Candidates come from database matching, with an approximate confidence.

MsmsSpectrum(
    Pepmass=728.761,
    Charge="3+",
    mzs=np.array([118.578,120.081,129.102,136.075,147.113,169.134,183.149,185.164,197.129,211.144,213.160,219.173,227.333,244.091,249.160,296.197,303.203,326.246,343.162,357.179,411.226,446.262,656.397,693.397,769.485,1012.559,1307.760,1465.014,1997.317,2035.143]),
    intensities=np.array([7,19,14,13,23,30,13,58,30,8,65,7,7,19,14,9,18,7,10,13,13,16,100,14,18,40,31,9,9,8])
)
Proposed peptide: LVIYGFLAPVVNELPIE[+14.0157]GVK (90%)
Mods: methylation on E17
Formula: C106H170N22O27
Calculated monoisotopic mass: 2183.2606 Da
Intensity explained: 90%
Bonds covered: 10 of 19
Protein: Iron-sulfur cluster assembly protein SufD (sufD, O32165)
Location: 406-425
Precursor neutral mass: 2183.261 Da
Explained peaks: 656.397: y6 | 213.160: b2 | 185.164: a2 | 1012.559: y9 | 1307.760: y12 | 169.134: int(PV-CO) | 197.129: int(PV) | 147.113: y1 | 244.091: int(NE) | 120.081: imm(F) | 769.485: y7 | 303.203: y3 | 446.262: y4 | 129.102: y1-H2O | 693.397: b6 | 136.075: imm(Y) | 183.149: int(LP-CO) | 357.179: int(NEL) | 411.226: int(PIE[+14.0157]G) | 343.162: int(VNE) | 296.197: int(PVV) | 211.144: int(LP) | 326.246: b3

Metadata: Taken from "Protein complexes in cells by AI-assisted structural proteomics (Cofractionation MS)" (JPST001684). The sample derives from Bacillus subtilis subsp. subtilis str. 168. Sample details: strain: 168. Protein digestion was performed with trypsin. Data acquired on Q Exactive.